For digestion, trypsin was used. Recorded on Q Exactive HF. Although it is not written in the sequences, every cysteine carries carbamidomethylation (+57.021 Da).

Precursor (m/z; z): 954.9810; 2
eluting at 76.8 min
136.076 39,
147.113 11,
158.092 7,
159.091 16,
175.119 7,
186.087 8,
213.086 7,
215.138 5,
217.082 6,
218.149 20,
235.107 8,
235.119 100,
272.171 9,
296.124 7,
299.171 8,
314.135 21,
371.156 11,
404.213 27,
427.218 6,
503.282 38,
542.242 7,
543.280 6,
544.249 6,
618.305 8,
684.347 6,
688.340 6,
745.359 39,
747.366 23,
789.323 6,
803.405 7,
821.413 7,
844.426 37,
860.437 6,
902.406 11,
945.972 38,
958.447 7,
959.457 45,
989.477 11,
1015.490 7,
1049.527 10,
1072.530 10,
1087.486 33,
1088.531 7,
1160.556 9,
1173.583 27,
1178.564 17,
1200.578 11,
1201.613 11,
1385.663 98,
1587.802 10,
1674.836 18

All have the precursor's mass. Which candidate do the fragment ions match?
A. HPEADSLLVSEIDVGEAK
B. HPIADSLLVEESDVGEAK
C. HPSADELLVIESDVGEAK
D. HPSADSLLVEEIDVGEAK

HPSADSLLVEEIDVGEAK (D). Count the b and y ions that match: 10 for A, 8 for B, 8 for C and 13 for D.

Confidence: 99%
Fragment matches: 147.113 -> y1, 218.149 -> y2, 404.213 -> y4, 503.282 -> y5, 618.305 -> y6, 860.437 -> y8, 989.477 -> y9, 1587.802 -> y15, 1674.836 -> y16, 235.119 -> b2, 821.413 -> b8, 1049.527 -> b10, 1178.564 -> b11, 803.405 -> b8-H2O, 1160.556 -> b11-H2O, 945.972 -> p-H2O 2+, 371.156 -> internal PSAD